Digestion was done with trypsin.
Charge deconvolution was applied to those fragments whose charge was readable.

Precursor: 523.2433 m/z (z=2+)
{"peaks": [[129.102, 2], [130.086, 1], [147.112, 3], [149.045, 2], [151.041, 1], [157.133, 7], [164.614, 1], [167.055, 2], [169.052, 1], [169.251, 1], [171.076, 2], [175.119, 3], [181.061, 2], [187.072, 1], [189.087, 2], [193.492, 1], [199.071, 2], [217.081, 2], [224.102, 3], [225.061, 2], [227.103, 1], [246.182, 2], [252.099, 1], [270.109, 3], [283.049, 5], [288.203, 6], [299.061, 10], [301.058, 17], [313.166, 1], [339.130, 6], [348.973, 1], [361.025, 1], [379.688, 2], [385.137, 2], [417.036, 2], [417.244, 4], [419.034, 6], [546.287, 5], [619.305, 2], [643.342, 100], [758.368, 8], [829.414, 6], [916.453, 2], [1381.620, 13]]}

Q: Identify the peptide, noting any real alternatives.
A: ESADPEEIR, probability 99%

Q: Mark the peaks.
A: {"643.342": "y5", "758.368": "y6", "288.203": "y2", "829.414": "y7", "546.287": "y4", "417.244": "y3", "270.109": "b3-H2O", "175.119": "y1", "189.087": "a2", "379.688": "y6 2+", "199.071": "b2-H2O", "385.137": "b4-H2O", "217.081": "b2", "187.072": "internal AD", "227.103": "internal PE", "313.166": "y5-H2O 2+"}